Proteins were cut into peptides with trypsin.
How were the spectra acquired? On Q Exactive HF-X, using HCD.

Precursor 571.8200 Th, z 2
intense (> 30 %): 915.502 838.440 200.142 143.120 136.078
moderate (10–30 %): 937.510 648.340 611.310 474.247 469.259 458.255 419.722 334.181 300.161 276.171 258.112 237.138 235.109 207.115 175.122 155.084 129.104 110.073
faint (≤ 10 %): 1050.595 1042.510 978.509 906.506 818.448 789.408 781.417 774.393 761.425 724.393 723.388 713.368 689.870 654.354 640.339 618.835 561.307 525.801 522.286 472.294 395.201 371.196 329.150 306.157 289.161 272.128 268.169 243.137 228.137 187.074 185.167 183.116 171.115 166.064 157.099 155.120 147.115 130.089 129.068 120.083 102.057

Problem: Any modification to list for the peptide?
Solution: Modifications to report: none.

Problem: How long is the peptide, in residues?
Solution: 11 residues long.

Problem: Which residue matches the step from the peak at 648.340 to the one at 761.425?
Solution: A residue mass of 113.084, that of leucine or isoleucine (L/I), matches the observed gap of 113.085.

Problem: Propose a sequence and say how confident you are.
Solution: NIPGISGIDTR, 99%

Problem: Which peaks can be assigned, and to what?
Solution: 175.122 (y1), 276.171 (y2), 561.307 (y5), 648.340 (y6), 761.425 (y7), 818.448 (y8), 915.502 (y9), 458.255 (y9²⁺), 228.137 (b2), 200.142 (a2), 268.169 (int(IPG))

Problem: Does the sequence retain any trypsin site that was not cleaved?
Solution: Zero missed sites.

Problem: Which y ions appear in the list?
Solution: y1, y2, y5, y6, y7, y8 and y9.

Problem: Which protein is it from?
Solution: Carbamoyl phosphate synthase small chain (carA, A0AAW8RB99, Carnobacterium divergens), residues 104 to 114; the same sequence is also encoded elsewhere (other genes: 1).